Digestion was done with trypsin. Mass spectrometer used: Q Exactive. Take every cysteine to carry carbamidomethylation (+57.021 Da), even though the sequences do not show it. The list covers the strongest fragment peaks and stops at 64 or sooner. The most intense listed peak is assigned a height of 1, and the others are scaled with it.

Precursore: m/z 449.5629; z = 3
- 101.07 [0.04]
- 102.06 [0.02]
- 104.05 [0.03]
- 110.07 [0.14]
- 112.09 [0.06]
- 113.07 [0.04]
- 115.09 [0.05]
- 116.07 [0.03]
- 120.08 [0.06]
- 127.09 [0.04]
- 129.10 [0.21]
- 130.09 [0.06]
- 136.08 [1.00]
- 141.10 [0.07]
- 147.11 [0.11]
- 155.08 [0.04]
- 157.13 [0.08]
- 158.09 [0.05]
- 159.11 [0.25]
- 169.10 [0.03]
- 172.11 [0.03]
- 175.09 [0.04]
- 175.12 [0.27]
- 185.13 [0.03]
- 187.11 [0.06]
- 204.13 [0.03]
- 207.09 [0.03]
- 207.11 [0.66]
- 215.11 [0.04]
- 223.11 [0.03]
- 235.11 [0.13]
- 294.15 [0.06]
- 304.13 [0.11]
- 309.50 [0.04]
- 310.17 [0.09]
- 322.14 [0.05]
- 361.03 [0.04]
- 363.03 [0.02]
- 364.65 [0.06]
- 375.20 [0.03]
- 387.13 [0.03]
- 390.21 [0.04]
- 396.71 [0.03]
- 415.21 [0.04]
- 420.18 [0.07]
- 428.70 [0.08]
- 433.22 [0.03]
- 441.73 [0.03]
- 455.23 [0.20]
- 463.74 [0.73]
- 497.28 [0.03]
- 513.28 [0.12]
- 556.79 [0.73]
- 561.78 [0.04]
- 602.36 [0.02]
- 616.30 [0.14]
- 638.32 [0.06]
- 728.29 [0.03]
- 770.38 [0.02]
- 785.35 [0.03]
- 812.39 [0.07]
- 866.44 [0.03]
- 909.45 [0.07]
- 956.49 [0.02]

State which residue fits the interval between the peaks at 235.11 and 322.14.
The gap comes to 87.03. The residue that fits is serine (S), residue mass 87.03.

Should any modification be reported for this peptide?
No modification to report.

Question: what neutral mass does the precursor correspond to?
Evaluating 3 × (m/z − 1.00728) gives 1345.667 Da.

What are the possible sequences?
#1 AYSVPGRPENTR	confident

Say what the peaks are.
immonium Y at 136.08; y10++ at 556.79; y8++ at 463.74; a2 at 207.11; y1 at 175.12; internal-SV-CO at 159.11; y8-NH3++ at 455.23; y5 at 616.30; b2 at 235.11; y9++ at 513.28; b3-H2O at 304.13; y8-NH3 at 909.45; y7-NH3 at 812.39; internal-SV at 187.11; immonium R-NH3 at 112.09; y11++ at 638.32; b3 at 322.14; y1-NH3 at 158.09; y7++ at 415.21; y3 at 390.21; internal-PG at 155.08; internal-PG-CO at 127.09; internal-SV-H2O at 169.10; immonium E at 102.06

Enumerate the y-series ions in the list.
y1, y3, y5, y7, y8, y9, y10 and y11.

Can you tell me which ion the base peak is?
The peak at m/z 136.08 is the ion immonium Y, which here means the immonium ion of tyrosine.